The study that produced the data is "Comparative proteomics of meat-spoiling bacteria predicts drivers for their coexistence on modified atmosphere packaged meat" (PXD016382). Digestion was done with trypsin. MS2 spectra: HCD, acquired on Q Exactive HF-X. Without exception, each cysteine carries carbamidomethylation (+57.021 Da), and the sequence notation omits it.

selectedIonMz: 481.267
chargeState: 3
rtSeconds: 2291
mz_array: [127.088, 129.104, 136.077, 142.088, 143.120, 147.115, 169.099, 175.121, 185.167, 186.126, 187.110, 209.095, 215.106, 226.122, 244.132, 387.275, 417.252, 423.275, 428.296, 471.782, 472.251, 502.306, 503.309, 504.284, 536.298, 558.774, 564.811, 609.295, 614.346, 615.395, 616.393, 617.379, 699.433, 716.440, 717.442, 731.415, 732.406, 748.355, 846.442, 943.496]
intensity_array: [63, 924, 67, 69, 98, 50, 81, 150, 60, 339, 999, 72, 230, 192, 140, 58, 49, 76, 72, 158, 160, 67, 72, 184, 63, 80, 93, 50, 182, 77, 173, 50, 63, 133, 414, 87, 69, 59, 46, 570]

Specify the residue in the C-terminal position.
R, that is, arginine.

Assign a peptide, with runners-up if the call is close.
  DVVGKPDNLSIER | very strong, 99%

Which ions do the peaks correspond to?
  175.12 y1+
  186.13 internal GK
  187.11 a2+
  215.11 b2+
  244.13 y4-NH3++
  417.25 y3+
  472.25 y8++
  504.28 y4+
  536.30 y9++
  564.81 y10++
  614.35 y11++
  731.42 y6+
  846.44 y7+
  943.50 y8+

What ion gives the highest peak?
The peak at m/z 187.110 comes from a2+, that is, the first 2 residues (DV), charge 1+, minus CO.

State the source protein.
DRTGG domain-containing protein (CKN69_12340, A0A2R8A1G5, Carnobacterium divergens), residues 242 to 254.

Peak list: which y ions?
y1, y3, y4, y6, y7, y8, y9, y10 and y11.

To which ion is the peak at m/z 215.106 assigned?
At m/z 215.106: b2+, corresponding to the first 2 residues (DV), charge 1+.